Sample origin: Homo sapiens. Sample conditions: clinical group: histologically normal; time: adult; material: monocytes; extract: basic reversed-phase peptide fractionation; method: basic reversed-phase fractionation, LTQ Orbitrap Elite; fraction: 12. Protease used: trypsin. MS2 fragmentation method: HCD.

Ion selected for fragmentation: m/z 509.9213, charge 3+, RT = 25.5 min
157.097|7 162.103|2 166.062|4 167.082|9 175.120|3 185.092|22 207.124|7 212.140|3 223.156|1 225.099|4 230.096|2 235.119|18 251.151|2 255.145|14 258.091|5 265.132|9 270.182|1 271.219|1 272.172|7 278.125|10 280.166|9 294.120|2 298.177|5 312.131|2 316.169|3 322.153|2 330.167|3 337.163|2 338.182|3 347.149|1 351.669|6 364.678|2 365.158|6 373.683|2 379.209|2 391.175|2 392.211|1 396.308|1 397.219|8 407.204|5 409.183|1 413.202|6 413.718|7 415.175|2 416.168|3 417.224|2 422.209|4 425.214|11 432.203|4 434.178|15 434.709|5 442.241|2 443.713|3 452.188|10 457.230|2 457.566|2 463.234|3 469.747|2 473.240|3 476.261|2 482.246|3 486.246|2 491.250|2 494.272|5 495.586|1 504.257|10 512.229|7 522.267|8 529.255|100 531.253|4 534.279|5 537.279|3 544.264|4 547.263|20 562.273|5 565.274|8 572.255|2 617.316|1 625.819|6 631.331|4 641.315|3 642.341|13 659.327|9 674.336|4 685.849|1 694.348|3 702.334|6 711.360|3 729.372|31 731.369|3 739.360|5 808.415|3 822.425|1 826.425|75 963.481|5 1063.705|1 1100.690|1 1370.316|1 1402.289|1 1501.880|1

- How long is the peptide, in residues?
  The peptide is 13 residues long.

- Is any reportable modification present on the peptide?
  Yes, this peptide carries carbamylation on the N-terminus and carbamidomethylation on C11.

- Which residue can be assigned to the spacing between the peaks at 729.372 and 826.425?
  Observed 97.053, residue mass 97.053, matched to proline (P).

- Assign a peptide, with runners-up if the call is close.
  (+43.01)-PHSSLHPSIPC(+57.02)PR (near certain, 99%)

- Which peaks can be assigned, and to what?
  y1 at 175.120, y2 at 272.172, y3 at 432.203, y4 at 529.255, y4(2+) at 265.132, y5 at 642.341, y6 at 729.372, y7 at 826.425, y7(2+) at 413.718, y8 at 963.481, y8(2+) at 482.246, y11(2+) at 625.819, y12(2+) at 694.348, y12(3+) at 463.234, b2 at 278.125, b3 at 365.158, b4 at 452.188, b5 at 565.274, b6 at 702.334, b6(2+) at 351.669, b8(2+) at 443.713, y2-NH3 at 255.145, y3-NH3 at 415.175, y4-NH3 at 512.229, y6-H2O at 711.360, y7-H2O at 808.415, y8-H2O(2+) at 473.240, b3-H2O at 347.149, b4-H2O at 434.178, b5-H2O at 547.263, b8-H2O(2+) at 434.709, b9-H2O(2+) at 491.250, a3 at 337.163, a5 at 537.279, a6 at 674.336, int PS-CO at 157.097, int PS-H2O at 167.082, int PS at 185.092, int HP-CO at 207.124, int LH-CO at 223.156, int HS at 225.099, int PC(+57.02)-CO at 230.096, int HP at 235.119, int LH at 251.151, int PC(+57.02) at 258.091, int PSI-H2O at 280.166, int HSS-H2O at 294.120, int PSI at 298.177, int HSS at 312.131, int HPS at 322.153, int SLH at 338.182, int HSSL at 425.214